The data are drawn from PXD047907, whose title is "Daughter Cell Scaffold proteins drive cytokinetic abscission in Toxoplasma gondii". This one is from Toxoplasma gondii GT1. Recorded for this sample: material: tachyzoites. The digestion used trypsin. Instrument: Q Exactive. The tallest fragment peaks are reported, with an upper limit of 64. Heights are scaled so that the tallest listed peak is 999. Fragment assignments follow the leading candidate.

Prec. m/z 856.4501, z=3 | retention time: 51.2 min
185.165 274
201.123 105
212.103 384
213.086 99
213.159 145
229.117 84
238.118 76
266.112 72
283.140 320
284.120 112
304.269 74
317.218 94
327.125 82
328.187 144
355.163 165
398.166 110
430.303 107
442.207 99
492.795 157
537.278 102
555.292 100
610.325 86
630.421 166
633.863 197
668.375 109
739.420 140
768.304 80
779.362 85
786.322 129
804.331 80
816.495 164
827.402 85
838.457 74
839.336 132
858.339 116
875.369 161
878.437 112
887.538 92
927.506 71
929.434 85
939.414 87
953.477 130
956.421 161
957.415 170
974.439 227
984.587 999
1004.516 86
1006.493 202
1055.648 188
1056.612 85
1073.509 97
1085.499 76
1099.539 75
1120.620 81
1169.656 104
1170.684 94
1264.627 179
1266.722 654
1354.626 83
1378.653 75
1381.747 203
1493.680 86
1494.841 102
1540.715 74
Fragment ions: 185.165 = int VI-CO, 201.123 = int SI, 212.103 = int PN, 213.086 = b2-H2O, 213.159 = int VI, 229.117 = int ID, 283.140 = int PNA, 284.120 = b3-H2O, 317.218 = y3, 328.187 = int VID, 355.163 = b4-H2O, 398.166 = int DPNA, 430.303 = y4, 442.207 = int PAWS, 492.795 = y9++, 555.292 = int PAWSI, 630.421 = y6, 633.863 = y12++, 668.375 = int PAWSII, 786.322 = b8-H2O, 804.331 = b8, 816.495 = y7, 858.339 = b9-NH3, 875.369 = b9, 887.538 = y8, 956.421 = b10-H2O, 957.415 = b10-NH3, 974.439 = b10, 984.587 = y9, 1073.509 = b11, 1169.656 = y11, 1266.722 = y12, 1381.747 = y13, 1494.841 = y14
Candidate peptides:
1. ETAAESNTAVVIDPNAPAWSIIAVK	0.99
Mods: none | Elemental formula: C114H183N29O38 | Precursor mass error: +0.2 ppm | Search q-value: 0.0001 | Precursor neutral mass: 2566.328 Da | Residues the ladder does not order: E1-T8, N15-A16, S20-I21, A23-K25